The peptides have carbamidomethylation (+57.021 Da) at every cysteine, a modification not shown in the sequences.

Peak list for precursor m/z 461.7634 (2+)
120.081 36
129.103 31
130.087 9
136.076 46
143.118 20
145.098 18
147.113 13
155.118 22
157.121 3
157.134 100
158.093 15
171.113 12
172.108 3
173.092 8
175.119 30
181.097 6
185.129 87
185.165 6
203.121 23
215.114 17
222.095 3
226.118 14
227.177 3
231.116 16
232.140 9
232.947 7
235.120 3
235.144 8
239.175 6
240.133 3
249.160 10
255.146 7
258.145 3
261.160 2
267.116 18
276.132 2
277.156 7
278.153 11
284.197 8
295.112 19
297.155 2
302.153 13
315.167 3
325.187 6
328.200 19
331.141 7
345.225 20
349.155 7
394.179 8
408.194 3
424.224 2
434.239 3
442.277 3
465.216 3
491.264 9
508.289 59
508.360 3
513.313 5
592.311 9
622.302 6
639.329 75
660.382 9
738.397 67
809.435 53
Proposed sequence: IAVMYLGR - 99%
Mods: none
Monoisotopic mass: 921.5106 Da
Mass error: +1.8 ppm
Intensity explained: 73%
Precursor neutral mass: 921.512 Da
Residues whose order the peaks leave open: none
Peak labels: 136.08 = imm Y | 143.12 = int. AV-CO | 157.13 = a2 | 158.09 = y1-NH3 | 171.11 = int. AV | 175.12 = y1 | 185.13 = b2 | 203.12 = int. VM-CO | 215.11 = y2-NH3 | 231.12 = int. VM | 232.14 = y2 | 249.16 = int. YL-CO | 267.12 = int. MY-CO | 277.16 = int. YL | 284.20 = b3 | 295.11 = int. MY | 302.15 = int. AVM | 328.20 = y3-NH3 | 345.23 = y3 | 394.18 = int. VMY | 408.19 = int. MYL | 465.22 = int. AVMY | 491.26 = y4-NH3 | 508.29 = y4 | 622.30 = y5-NH3 | 639.33 = y5 | 738.40 = y6 | 809.44 = y7

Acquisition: Origin (species): Treponema denticola ATCC 35405. Recorded for this sample: strain: ATCC 35405. Proteolysis: trypsin. Fragmentation was carried out by HCD, with Q Exactive as the instrument.